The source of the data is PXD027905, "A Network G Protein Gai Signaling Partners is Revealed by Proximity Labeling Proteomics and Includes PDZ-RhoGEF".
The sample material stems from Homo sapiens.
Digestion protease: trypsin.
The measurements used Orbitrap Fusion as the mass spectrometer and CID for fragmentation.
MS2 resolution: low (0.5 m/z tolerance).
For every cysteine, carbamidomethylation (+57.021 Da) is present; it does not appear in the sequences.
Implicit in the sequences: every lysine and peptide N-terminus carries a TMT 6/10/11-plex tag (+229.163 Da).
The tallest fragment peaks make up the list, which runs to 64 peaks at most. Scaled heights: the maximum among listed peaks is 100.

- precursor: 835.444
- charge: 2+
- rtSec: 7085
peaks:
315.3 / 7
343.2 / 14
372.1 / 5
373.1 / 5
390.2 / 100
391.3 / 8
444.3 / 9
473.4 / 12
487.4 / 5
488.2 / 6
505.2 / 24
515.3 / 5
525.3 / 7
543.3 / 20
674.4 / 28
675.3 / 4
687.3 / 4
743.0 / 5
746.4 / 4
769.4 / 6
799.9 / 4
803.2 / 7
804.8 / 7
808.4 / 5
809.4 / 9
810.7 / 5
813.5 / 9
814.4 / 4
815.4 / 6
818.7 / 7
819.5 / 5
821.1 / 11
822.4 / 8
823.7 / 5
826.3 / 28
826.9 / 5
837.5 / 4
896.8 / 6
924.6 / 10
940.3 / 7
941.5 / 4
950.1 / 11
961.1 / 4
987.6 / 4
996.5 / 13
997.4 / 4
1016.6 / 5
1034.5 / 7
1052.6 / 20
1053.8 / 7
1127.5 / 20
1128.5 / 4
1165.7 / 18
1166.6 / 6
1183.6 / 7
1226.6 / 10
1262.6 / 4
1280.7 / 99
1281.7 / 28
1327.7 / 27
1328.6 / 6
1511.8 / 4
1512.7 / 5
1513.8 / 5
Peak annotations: 390.2 is y4; 505.2 is y5 +N[+0.9840]; 746.4 is y7 +QI; 996.5 is y9 +YS; 1127.5 is y10 +M; 1226.6 is y11 +V; 1327.7 is y12 +T; 343.2 is b1 +L; 444.3 is b2 +T; 543.3 is b3 +V; 674.4 is b4 +M; 837.5 is b5 +Y; 924.6 is b6 +S; 1052.6 is b7 +Q; 1165.7 is b8 +I; 1280.7 is b9 +N[+0.9840]; 488.2 is y5-17; 815.4 is y8-18; 525.3 is b3-18; 1034.5 is b7-18; 1262.6 is b9-18; 315.3 is a1; 809.4 is a5; 826.3 is parent-18^2+; 391.3 is y4 isotope; 675.3 is b4 isotope; 997.4 is y9 isotope; 1053.8 is b7 isotope; 1128.5 is y10 isotope; 1166.6 is b8 isotope; 1281.7 is b9 isotope; 1328.6 is y12 isotope
Leading candidate: LTVMYSQIN[+0.9840]GASR (99%)
PTMs: deamidation on N9; Explained intensity: 75%; Measured neutral mass: 1668.873 Da